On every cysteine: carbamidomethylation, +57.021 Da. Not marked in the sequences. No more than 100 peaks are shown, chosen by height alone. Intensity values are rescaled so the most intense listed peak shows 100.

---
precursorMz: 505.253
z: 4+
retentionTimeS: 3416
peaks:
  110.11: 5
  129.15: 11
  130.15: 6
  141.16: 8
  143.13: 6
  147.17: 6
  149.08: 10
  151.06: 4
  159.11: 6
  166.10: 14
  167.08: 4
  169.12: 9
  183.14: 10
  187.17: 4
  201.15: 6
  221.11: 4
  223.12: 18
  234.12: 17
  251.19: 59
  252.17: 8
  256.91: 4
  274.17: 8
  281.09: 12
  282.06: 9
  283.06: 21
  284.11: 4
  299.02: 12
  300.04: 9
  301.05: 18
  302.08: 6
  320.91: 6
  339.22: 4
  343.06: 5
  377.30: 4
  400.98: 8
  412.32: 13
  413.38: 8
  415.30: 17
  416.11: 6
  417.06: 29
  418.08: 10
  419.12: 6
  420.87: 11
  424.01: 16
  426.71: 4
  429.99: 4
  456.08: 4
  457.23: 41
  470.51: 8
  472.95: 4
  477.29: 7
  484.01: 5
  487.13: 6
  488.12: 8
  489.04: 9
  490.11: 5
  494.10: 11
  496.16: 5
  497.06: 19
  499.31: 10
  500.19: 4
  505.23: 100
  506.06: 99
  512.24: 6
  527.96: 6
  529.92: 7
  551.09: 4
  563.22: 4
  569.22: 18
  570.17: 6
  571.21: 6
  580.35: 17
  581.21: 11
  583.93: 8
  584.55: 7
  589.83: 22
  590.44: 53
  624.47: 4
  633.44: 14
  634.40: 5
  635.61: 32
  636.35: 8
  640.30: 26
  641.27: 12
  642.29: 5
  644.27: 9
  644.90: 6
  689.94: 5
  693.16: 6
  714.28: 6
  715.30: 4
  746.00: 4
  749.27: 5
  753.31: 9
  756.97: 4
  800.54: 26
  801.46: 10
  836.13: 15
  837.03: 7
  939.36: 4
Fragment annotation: 251.19 is b2 | 635.61 is y11++ or y18+++ | 640.30 is y6 | 800.54 is y15++ | 569.22 is y5 | 223.12 is a2 | 415.30 is y3 | 633.44 is b12++ | 641.27 is y6 isotope | 753.31 is y7 | 159.11 is immonium W | 147.17 is y1 | 416.11 is y3 isotope | 570.17 is y5 isotope | 512.24 is y4 | 527.96 is y9++ | 110.11 is immonium H | 689.94 is b13++ | 749.27 is b8 | 563.22 is b6 | 756.97 is y14++ | 939.36 is y8 | 377.30 is y7++
Candidate peptides: {"LHPASGADSKDWLAGPHMK": "99%"}
Modified residues: none
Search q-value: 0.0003
Observed mass: 2016.983 Da
Residues whose order the peaks leave open: L1-H2, P3-A4, A7-D8, S9-K10, H17-M18

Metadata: Digestion was done with trypsin. Which fragmentation method? HCD. MS2 resolution: low (0.5 m/z tolerance).